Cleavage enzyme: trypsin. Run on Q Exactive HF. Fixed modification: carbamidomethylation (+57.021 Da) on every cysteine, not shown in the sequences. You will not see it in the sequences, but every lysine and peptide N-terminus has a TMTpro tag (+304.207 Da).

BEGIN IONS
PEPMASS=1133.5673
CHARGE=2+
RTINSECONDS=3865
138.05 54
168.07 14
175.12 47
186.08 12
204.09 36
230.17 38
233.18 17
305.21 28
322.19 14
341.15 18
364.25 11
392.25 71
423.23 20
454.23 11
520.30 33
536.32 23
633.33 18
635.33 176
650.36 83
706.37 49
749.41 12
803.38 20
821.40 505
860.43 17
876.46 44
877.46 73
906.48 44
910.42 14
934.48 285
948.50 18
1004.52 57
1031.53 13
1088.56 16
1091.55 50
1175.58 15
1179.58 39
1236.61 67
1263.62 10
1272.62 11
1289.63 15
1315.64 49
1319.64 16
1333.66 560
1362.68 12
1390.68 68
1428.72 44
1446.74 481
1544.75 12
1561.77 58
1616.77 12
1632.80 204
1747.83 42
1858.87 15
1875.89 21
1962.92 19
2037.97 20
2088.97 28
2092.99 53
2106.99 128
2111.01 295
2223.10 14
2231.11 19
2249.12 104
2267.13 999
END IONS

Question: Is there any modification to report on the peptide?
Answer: No, there is none to report.

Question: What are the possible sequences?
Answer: SQDADLPGSSGAPENLTFR
ID confidence: near certain, 99%

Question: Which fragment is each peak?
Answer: 175.12 = y1, 305.21 = intact tag, 322.19 = y2, 341.15 = internal PEN, 364.25 = a1, 392.25 = b1, 423.23 = y3, 454.23 = internal PENL, 520.30 = b2, 536.32 = y4, 633.33 = y5-NH3, 635.33 = b3, 650.36 = y5, 706.37 = b4, 803.38 = b5-H2O, 821.40 = b5, 876.46 = y7, 906.48 = a6, 934.48 = b6, 1004.52 = y9, 1031.53 = b7, 1088.56 = b8, 1091.55 = y10, 1175.58 = b9, 1315.64 = y13-NH3, 1319.64 = b11, 1362.68 = a12, 1390.68 = b12, 1616.77 = b14

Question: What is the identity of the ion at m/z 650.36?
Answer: The annotation at m/z 650.36 is y5, which stands for the last 5 residues (NLTFR), charge 1+.

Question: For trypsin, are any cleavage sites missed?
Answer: No missed cleavages.

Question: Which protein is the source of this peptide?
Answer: Afadin (Afdn, O35889), residues 1779 to 1797 (not unique: other genes encoding it, 1).